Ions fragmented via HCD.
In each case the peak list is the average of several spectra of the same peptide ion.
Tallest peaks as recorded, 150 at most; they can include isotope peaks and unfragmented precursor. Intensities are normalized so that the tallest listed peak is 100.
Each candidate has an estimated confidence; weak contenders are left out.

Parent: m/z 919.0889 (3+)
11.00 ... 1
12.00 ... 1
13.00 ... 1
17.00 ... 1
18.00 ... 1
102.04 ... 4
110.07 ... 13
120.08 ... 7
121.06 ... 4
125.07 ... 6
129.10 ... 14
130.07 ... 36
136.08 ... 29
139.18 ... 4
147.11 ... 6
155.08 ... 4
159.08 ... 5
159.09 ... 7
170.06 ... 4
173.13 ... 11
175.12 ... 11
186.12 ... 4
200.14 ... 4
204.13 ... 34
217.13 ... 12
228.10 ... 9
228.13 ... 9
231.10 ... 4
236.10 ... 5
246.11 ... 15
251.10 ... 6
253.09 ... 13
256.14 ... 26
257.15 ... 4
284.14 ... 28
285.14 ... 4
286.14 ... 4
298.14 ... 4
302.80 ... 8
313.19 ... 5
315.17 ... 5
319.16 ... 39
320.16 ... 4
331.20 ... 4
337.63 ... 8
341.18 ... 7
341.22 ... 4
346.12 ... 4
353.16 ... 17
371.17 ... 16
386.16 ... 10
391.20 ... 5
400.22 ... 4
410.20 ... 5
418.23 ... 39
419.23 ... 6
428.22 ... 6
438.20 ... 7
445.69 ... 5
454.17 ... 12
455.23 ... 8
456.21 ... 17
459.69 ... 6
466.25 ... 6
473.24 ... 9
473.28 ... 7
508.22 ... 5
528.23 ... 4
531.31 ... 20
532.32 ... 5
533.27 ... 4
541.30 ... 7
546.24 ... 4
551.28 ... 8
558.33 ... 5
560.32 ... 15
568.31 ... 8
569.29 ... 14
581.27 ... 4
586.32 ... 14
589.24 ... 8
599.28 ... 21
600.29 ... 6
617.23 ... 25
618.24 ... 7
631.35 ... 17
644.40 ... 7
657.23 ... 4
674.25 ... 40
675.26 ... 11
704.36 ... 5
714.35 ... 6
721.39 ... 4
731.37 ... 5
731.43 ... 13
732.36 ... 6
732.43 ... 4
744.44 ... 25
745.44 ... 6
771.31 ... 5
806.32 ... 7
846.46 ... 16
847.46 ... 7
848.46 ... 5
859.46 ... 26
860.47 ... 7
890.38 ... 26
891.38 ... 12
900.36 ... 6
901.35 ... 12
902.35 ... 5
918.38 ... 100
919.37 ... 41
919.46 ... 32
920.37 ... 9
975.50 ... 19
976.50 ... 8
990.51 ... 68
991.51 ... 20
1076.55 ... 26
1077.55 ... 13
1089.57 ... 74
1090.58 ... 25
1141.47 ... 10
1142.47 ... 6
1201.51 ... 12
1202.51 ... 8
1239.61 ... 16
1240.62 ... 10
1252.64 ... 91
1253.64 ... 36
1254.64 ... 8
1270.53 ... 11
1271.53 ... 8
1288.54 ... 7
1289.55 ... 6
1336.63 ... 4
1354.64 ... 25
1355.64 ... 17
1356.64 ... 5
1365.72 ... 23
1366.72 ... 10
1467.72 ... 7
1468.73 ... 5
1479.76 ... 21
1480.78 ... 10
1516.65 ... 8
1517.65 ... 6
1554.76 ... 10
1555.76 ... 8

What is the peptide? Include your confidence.
HDSNYGPFPWSIDYTEDSLIVDGK, probability 99%

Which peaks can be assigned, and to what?
110.07,immonium H
120.08,immonium F
129.10,y1-H2O
136.08,immonium Y
147.11,y1
159.09,immonium W
186.12,y2-H2O
204.13,y2
253.09,b2
319.16,y3
320.16,y3+i
337.63,b6^2
346.12,int TED
353.16,int PWS-H2O
371.17,int PWS
386.16,b7^2
400.22,y4-H2O
418.23,y4
419.23,y4+i
454.17,b4
459.69,b8^2
508.22,b9^2
531.31,y5
532.32,y5+i
589.24,a5
599.28,int PWSID
600.29,int PWSID+i
617.23,b5
618.24,b5+i
644.40,y6
657.23,b6-NH3
674.25,b6
675.26,b6+i
731.43,y7
732.43,y7+i
771.31,b7
846.46,y8
847.46,y8+i
848.46,y8+2i
900.36,b8-H2O
901.35,b8-NH3
902.35,b8-NH3+i
975.50,y9
976.50,y9+i
1076.55,y10
1077.55,y10+i
1201.51,b10
1202.51,b10+i
1239.61,y11
1240.62,y11+i
1270.53,b11-H2O
1271.53,b11-H2O+i
1288.54,b11
1289.55,b11+i
1336.63,y12-H2O
1354.64,y12
1355.64,y12+i
1356.64,y12+2i
1467.72,y13
1468.73,y13+i
1516.65,b13
1517.65,b13+i
1554.76,y14
1555.76,y14+i

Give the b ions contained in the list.
b2, b4, b5, b6, b7, b8, b9, b10, b11 and b13.

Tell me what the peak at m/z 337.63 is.
The identity of the m/z 337.63 peak is b6^2: the first 6 residues (HDSNYG), charge 2+.

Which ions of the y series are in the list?
y1, y2, y3, y4, y5, y6, y7, y8, y9, y10, y11, y12, y13 and y14.